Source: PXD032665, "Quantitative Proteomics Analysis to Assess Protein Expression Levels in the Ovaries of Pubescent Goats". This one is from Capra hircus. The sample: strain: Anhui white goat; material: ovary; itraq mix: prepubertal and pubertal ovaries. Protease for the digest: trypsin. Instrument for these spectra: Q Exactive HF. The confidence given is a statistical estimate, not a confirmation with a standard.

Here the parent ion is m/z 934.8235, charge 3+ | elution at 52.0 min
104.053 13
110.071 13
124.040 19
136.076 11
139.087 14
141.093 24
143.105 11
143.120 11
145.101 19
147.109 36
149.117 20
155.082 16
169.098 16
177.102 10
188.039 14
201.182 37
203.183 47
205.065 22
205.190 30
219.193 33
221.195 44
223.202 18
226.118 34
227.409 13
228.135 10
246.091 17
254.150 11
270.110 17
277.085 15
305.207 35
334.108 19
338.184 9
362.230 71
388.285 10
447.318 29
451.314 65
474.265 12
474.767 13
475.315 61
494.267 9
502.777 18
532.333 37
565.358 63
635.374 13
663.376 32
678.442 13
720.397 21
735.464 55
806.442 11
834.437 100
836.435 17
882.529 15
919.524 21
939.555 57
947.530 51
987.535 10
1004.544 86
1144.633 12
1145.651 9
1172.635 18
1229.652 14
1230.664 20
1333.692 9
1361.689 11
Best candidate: (itraq8)-GIGMGNLGPAGMGM(ox)EGIGFGINK(itraq8)
Estimated confidence: possible, 60%
Other candidates: (itraq8)-GIGMGNLGPAGM(ox)GMEGIGFGINK(itraq8), possible, 40%
The site of the modification is ambiguous.
Neutral mass: 2801.449 Da
Annotation, assuming the first:
451.314 y1
565.358 y2
678.442 y3
735.464 y4
882.529 y5
939.555 y6
362.230 b1
475.315 b2
532.333 b3
663.376 b4
720.397 b5
834.437 b6
947.530 b7
1004.544 b8
1172.635 b10
1229.652 b11
447.318 a2
806.442 a6
919.524 a7
1144.633 a10
155.082 int(GP)
169.098 int(PA)
205.065 int(GM(ox))
226.118 int(GPA)
228.135 int(NL)
246.091 int(GMG)
277.085 int(M(ox)E)
104.053 Imm-M
1230.664 b11 13C